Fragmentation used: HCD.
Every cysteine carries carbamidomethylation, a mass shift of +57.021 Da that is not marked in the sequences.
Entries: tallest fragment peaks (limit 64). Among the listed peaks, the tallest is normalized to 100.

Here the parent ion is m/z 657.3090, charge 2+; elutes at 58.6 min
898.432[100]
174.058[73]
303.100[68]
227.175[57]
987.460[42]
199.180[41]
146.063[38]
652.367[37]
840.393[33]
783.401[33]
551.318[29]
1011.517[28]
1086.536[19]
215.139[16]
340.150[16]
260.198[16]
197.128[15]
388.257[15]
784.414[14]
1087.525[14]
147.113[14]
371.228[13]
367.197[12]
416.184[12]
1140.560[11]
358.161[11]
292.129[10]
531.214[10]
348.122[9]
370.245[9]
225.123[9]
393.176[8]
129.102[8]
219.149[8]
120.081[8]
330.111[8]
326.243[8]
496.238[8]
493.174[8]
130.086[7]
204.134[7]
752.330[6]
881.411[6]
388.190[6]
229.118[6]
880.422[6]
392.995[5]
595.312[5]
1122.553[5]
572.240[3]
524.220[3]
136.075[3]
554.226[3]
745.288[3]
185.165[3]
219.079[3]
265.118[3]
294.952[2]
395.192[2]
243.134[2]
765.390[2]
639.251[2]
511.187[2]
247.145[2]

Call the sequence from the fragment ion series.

The precursor at m/z 657.3090 with charge 2+ has a neutral mass of 1312.603 Da.

The y series is read from the C-terminus and starts from water plus a proton (19.018):
y1 147.113: +128.095 = K
y2 260.198: +113.085 = L/I
y3 388.257: +128.059 = Q
y4 551.318: +163.061 = Y
y5 652.367: +101.049 = T
y6 783.401: +131.034 = M
y7 898.432: +115.031 = D
y8 1011.517: +113.085 = L/I
y9 1140.560: +129.043 = E
Beyond the last y ion, up to the whole peptide (MH+): 173.05 = M with the terminal +42.01

b series, read from the N-terminus, beginning at a proton (1.007):
b1 174.058: +173.051 = M with the terminal +42.01
b2 303.100: +129.042 = E
b3 416.184: +113.084 = L/I
b4 531.214: +115.030 = D

Calculated mass 1312.604 Da; matched peptide [+42.0106]-MEIDMTYQLK. Note that the steps do not separate L from I.

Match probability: 99%
Ions assigned:
m/z 898.432: y7
m/z 174.058: b1
m/z 303.100: b2
m/z 146.063: a1
m/z 652.367: y5
m/z 783.401: y6
m/z 551.318: y4
m/z 1011.517: y8
m/z 215.139: int(EI-CO)
m/z 340.150: int(EID-H2O)
m/z 260.198: y2
m/z 388.257: y3
m/z 147.113: y1
m/z 371.228: y3-NH3
m/z 416.184: b3
m/z 1140.560: y9
m/z 358.161: int(EID)
m/z 292.129: int(YQ)
m/z 531.214: b4
m/z 348.122: int(DMT)
m/z 370.245: y3-H2O
m/z 225.123: int(EI-H2O)
m/z 393.176: int(TYQ)
m/z 129.102: y1-H2O
m/z 330.111: int(DMT-H2O)
m/z 130.086: y1-NH3
m/z 881.411: y7-NH3
m/z 388.190: a3
m/z 229.118: int(ID)
m/z 880.422: y7-H2O
m/z 1122.553: y9-H2O
m/z 524.220: int(MTYQ)
m/z 136.075: Y immonium
m/z 745.288: b6-H2O
m/z 265.118: int(TY)
m/z 243.134: int(EI)
m/z 765.390: y6-H2O
m/z 511.187: int(DMTY)